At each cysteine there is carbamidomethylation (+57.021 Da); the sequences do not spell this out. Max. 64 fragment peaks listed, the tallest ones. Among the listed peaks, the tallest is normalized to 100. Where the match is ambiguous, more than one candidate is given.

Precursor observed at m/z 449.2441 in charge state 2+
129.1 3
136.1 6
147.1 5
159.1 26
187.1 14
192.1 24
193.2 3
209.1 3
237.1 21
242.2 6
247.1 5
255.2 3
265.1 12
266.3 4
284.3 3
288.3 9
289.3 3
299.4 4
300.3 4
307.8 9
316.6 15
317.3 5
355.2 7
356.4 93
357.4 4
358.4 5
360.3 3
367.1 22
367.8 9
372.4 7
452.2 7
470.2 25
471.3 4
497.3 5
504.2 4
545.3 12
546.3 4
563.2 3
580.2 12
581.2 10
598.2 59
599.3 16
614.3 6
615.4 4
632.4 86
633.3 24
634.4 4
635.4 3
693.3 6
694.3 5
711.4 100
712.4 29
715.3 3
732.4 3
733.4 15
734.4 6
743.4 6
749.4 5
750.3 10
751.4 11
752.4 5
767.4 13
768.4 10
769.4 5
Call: SVIQDAHK (firm)
Monoisotopic mass: 896.4716 Da
Error: +2.3 ppm
Explained intensity: 50%
Bonds covered: 6 of 7
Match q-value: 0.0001
From protein: 2-nitropropane dioxygenase (B9G79_08345, A0A1Z3N7X3)
Location: 108-115
Organism: Bdellovibrio bacteriovorus
Stretches of unproven order: S1-V2
Identified fragments:
ion	m/z
y6	711.4
y6^2	356.4
y5	598.2
y6+i	712.4
a2	159.1
y4	470.2
y5+i	599.3
b7-18	733.4
b2	187.1
b7	751.4
y4-18	452.2
y3	355.2
b6	614.3
y6-18	693.3
b7+i	752.4
y1	147.1
y4+i	471.3
y2	284.3
y1-18	129.1

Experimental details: Recorded for this sample: organism: Bdellovibrio bacteriovorus; material: cells; extract: sucrose gradient top fraction (soluble cytosolic proteins); method: LTQ Orbitrap Velos, CID, 120 min stepped gradient. The enzyme used for digestion was trypsin. Fragmentation technique: CID. MS2 resolution: low (0.5 m/z tolerance).